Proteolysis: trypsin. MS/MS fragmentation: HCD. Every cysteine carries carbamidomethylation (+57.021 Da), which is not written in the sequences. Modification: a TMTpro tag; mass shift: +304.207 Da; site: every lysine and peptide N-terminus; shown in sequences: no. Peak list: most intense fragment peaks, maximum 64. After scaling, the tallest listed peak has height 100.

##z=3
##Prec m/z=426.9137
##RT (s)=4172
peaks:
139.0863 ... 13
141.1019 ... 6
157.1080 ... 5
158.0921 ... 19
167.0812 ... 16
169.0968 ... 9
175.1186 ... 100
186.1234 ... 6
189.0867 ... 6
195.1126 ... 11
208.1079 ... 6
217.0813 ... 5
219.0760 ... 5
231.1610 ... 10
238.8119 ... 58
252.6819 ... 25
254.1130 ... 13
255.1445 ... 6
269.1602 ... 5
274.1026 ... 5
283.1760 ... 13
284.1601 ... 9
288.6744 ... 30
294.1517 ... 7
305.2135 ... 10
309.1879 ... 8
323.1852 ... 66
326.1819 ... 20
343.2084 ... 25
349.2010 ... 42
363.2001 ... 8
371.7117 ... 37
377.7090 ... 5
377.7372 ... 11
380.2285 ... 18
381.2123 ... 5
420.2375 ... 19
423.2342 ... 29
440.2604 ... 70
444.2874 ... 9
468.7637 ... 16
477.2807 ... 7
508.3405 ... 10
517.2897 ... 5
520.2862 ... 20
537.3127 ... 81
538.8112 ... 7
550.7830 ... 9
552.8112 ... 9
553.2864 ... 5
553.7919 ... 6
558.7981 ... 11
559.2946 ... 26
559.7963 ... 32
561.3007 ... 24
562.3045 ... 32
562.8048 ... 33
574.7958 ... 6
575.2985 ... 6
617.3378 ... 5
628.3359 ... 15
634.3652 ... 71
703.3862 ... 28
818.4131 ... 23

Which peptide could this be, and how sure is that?
RDS(-h2o)PPPPAR
Match confidence: highly likely

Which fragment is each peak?
175.1186: y1
537.3127: y5
634.3652: y6
440.2604: y4
323.1852: b3^2
371.7117: b4^2
288.6744: b2^2
423.2342: y4-NH3
703.3862: y7
343.2084: y3
818.4131: y8
520.2862: y5-NH3
326.1819: y3-NH3
420.2375: b5^2
158.0921: y1-NH3
167.0812: internal S(-h2o)P
468.7637: b6^2
628.3359: b3-NH3
139.0863: internal S(-h2o)P-CO
195.1126: internal PP
305.2135: cleaved tag
231.1610: b1^2
552.8112: b8^2
169.0968: internal PA
363.2001: b4-NH3^2
141.1019: internal PA-CO
517.2897: b7^2
617.3378: y6-NH3
157.1080: y1-H2O
269.1602: y5^2